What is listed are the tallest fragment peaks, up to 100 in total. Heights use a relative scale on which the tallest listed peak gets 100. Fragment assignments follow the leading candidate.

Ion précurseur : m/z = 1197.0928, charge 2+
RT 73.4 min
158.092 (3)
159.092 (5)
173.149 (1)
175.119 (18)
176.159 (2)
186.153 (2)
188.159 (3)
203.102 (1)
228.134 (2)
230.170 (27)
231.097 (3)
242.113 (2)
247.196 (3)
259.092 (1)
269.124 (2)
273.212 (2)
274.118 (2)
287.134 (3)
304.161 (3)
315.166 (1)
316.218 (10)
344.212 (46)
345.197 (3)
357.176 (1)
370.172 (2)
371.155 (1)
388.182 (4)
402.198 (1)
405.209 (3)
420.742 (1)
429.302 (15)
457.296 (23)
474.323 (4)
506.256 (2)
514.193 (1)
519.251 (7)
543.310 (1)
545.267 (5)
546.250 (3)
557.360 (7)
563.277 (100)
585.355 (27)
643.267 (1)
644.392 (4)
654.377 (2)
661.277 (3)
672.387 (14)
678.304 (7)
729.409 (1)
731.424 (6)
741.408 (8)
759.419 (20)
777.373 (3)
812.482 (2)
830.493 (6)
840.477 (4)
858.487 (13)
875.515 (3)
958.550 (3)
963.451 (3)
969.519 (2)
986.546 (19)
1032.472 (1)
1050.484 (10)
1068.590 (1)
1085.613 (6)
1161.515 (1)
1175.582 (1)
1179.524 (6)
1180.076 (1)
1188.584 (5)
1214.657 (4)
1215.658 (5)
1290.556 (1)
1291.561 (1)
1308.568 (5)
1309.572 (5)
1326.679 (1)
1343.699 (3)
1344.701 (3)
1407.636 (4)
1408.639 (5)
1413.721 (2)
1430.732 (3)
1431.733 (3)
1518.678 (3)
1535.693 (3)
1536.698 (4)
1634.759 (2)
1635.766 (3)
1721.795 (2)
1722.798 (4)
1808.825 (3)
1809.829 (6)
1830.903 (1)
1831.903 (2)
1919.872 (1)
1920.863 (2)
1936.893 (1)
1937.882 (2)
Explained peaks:
- 175.12: y1 +R
- 304.16: y2 +E
- 405.21: y3 +T
- 506.26: y4 +T
- 563.28: y5 +G
- 678.30: y6 +D
- 777.37: y7 +V
- 963.45: y8 +W
- 1050.48: y9 +S
- 1179.52: y10 +E
- 1308.57: y11 +E
- 1407.64: y12 +V
- 1535.69: y13 +Q
- 1634.76: y14 +V
- 1721.80: y15 +S
- 1808.83: y16 +S
- 1936.89: y17 +Q
- 344.21: b1 +(+229.16)-N
- 457.30: b2 +L
- 585.36: b3 +Q
- 672.39: b4 +S
- 759.42: b5 +S
- 858.49: b6 +V
- 986.55: b7 +Q
- 1085.61: b8 +V
- 1214.66: b9 +E
- 1343.70: b10 +E
- 1430.73: b11 +S
- 1830.90: b14 +WVD
- 158.09: y1-NH3
- 287.13: y2-NH3
- 388.18: y3-NH3
- 545.27: y5-H2O
- 546.25: y5-NH3
- 661.28: y6-NH3
- 1032.47: y9-H2O
- 1161.52: y10-H2O
- 1290.56: y11-H2O
- 1518.68: y13-NH3
- 1919.87: y17-NH3
- 654.38: b4-H2O
- 741.41: b5-H2O
- 840.48: b6-H2O
- 969.52: b7-NH3
- 1068.59: b8-NH3
- 1326.68: b10-NH3
- 316.22: a1
- 429.30: a2
- 557.36: a3
- 644.39: a4
- 731.42: a5
- 830.49: a6
- 958.55: a7
- 1188.58: precursor-NH3++
- 203.10: internal-TT
- 228.13: internal-VQ
- 231.10: internal-TE
- 259.09: internal-EE
- 274.12: internal-SW
- 315.17: internal-SVQ
- 357.18: internal-QVE
- 402.20: internal-QSSV
- 159.09: immonium W
- 230.17: intact tag
- 1215.66: b9 13C
- 1291.56: y11-H2O 13C
- 1309.57: y11 13C
- 1344.70: b10 13C
- 1408.64: y12 13C
- 1431.73: b11 13C
- 1536.70: y13 13C
- 1635.77: y14 13C
- 1722.80: y15 13C
- 1809.83: y16 13C
- 1831.90: b14 13C
- 1920.86: y17-NH3 13C
- 1937.88: y17 13C
Assignment: (+229.16)-NLQSSVQVEESWVDGTTER
Posterior probability: 0.99
Modified residues: a TMT 6/10/11-plex tag on the N-terminus | Calculated monoisotopic mass: 2392.1709 Da | Precursor mass error: +0.0 ppm | Explained intensity: 92% | Bonds covered: 18 of 18 | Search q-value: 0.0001

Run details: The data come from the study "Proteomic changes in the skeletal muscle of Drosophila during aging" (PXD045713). Sample origin: Drosophila melanogaster. Conditions of this sample: run type: fraction series; strain: w1118; material: thorax (skeletal muscle), male; mixed conditions: age 1 week and 8 weeks; fraction: 6. Protease used: trypsin. Acquisition details: instrument Orbitrap Fusion, fragmentation HCD.